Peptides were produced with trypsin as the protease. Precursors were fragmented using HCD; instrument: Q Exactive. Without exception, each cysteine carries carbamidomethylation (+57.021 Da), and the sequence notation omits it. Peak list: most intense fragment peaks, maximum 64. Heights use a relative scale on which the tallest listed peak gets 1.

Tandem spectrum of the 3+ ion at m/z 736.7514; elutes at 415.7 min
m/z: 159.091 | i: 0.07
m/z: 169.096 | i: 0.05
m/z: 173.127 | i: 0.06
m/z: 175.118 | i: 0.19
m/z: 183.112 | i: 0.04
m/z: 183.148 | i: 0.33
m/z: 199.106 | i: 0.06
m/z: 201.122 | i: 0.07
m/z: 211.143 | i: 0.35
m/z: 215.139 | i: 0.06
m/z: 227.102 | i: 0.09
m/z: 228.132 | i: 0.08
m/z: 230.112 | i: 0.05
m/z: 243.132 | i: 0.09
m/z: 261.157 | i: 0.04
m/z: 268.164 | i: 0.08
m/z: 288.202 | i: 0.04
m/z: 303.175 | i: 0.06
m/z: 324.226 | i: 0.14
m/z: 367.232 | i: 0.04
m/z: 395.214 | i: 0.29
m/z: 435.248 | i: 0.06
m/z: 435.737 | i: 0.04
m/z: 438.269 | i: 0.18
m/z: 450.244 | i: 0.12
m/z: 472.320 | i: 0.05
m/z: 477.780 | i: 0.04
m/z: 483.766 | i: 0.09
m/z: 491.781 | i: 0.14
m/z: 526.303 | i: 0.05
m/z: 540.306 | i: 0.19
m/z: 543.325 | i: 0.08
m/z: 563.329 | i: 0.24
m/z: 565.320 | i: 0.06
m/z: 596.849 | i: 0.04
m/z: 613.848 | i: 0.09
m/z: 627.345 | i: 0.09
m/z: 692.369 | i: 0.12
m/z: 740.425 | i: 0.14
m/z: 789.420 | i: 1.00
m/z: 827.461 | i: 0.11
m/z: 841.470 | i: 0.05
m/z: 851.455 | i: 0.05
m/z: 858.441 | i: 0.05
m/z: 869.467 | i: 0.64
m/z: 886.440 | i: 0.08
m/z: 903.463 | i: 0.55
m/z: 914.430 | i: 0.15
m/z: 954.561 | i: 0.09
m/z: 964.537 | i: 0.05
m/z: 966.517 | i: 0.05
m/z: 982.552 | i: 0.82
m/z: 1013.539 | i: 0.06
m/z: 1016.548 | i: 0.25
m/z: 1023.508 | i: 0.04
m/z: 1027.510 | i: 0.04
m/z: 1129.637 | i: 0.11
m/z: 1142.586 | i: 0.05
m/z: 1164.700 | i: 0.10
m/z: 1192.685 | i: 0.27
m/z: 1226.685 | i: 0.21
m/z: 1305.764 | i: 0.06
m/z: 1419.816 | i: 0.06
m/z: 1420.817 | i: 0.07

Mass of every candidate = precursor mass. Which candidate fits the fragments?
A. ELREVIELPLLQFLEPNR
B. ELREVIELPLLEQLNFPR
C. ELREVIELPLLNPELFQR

Answer: C (ELREVIELPLLNPELFQR). Matches among the b and y ions: 18 for A, 18 for B and 24 for C.

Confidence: 99%
Fragment matches: y1 175.118, y2 303.175, y3 450.244, y4 563.329, y5 692.369, y6 789.420, y6++ 395.214, y7 903.463, y8 1016.548, y9 1129.637, y9++ 565.320, y10 1226.685, y10++ 613.848, b2 243.132, b5 627.345, b6 740.425, b7 869.467, b8 982.552, b8++ 491.781, b9++ 540.306, b10 1192.685, b10++ 596.849, b11 1305.764, b12 1419.816, y7-NH3 886.440, b7-H2O 851.455, b8-H2O 964.537, a2 215.139, a7 841.470, a8 954.561, a10 1164.700, internal-LP-CO 183.148, internal-PE-CO 199.106, internal-LP 211.143, internal-PE 227.102, internal-LN 228.132, internal-LF 261.157, internal-LPL 324.226, internal-PLLN 438.269, b12 isotope 1420.817